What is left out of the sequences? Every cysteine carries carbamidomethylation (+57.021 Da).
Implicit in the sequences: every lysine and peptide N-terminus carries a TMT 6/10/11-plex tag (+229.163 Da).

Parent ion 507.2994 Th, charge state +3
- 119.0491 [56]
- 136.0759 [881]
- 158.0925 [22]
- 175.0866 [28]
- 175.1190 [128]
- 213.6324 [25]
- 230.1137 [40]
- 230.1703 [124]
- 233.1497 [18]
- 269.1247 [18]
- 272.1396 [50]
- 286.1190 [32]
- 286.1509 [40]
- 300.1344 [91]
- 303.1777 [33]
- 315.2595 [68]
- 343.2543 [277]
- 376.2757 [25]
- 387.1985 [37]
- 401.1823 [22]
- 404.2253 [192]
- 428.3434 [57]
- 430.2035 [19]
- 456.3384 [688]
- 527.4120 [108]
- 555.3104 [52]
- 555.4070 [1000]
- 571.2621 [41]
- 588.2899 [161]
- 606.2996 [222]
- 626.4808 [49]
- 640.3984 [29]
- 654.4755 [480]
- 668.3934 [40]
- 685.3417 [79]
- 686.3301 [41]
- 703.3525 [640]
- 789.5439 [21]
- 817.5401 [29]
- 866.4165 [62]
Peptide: LLVHQRMHTR - probable, 90%
Mods: only the fixed ones | Calculated mass: 1518.8768 Da | Mass error: -0.3 ppm | Cleavages seen: 4 of 9 | Species: Homo sapiens | Measured neutral mass: 1518.876 Da
Fragment assignments: y1-17 = 158.0925, y1 = 175.1190, whole tag = 230.1703, a1 = 315.2595, b1 = 343.2543, a2 = 428.3434, b2 = 456.3384, a3 = 527.4120, b3 = 555.4070

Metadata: The sample under study is from Homo sapiens. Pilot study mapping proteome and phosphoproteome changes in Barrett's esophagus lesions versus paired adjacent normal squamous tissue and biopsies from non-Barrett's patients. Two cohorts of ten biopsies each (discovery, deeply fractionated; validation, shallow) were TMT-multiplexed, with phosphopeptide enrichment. Experimental condition: material: esophageal biopsy; multiplexed: Barrett's esophagus, paired adjacent normal and non-Barrett's control biopsies. The digesting enzyme was trypsin. Note that the instrument was Q Exactive HF-X. The software merged each recognised isotope cluster into one peak at charge 1.